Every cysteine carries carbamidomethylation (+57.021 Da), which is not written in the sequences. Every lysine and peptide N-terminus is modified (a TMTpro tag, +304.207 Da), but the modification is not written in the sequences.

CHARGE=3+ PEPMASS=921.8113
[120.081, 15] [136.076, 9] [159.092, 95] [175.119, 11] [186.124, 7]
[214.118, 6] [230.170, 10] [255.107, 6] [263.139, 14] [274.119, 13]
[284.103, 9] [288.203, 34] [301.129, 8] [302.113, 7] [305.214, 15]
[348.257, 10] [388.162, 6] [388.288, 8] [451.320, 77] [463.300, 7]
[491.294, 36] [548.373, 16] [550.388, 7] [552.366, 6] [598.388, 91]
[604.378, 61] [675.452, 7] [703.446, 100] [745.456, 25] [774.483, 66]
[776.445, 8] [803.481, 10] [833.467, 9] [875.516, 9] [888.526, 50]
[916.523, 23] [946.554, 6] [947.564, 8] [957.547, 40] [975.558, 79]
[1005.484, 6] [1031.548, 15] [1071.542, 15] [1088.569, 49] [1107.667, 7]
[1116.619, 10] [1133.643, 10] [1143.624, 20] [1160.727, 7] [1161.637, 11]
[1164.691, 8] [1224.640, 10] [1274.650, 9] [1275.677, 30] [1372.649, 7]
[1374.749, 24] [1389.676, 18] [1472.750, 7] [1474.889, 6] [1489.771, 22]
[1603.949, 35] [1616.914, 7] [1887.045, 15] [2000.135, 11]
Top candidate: WLVANSWNVDWGDNGFFK, probability 0.99
Modified residues: only the fixed ones; Molecular formula: C119[13C]14H185N27[15N]4O33; Theoretical neutral mass: 2762.4102 Da; Error: +0.7 ppm; Backbone bonds with an ion: 16 of 17; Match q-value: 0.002; Measured neutral mass: 2762.412 Da
Peak identities: b3 = 703.446, imm. W = 159.092, y2 = 598.388, b6 = 975.558, y1 = 451.320, b4 = 774.483, b2 = 604.378, b5 = 888.526, y7 = 1088.569, b6-H2O = 957.547, b1 = 491.294, b8 = 1275.677, y3 = 745.456, b9 = 1374.749, y5 = 916.523, b10 = 1489.771, b7-H2O = 1143.624, y9 = 1389.676, imm. F = 120.081, y6 = 1031.548, intact tag = 305.214, y7-NH3 = 1071.542, SW internal = 274.119, b7 = 1161.637, a7 = 1133.643, y8 = 1274.650, a6 = 947.564, WN internal = 301.129, a3 = 675.452, DW internal = 302.113, a1 = 463.300, y9-NH3 = 1372.649, b10-NH3 = 1472.750, NV-CO internal = 186.124, NV internal = 214.118, NSW internal = 388.162

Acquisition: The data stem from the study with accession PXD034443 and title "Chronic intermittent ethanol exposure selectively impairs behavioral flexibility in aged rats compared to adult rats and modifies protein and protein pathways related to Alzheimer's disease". The material is from Rattus norvegicus. Conditions of this sample: material: hippocampus; time: aged (70 weeks old at start); tmt mix: ethanol gavage and water gavage rats; fraction: 18. Protein cleavage by trypsin. The data come from Q Exactive HF.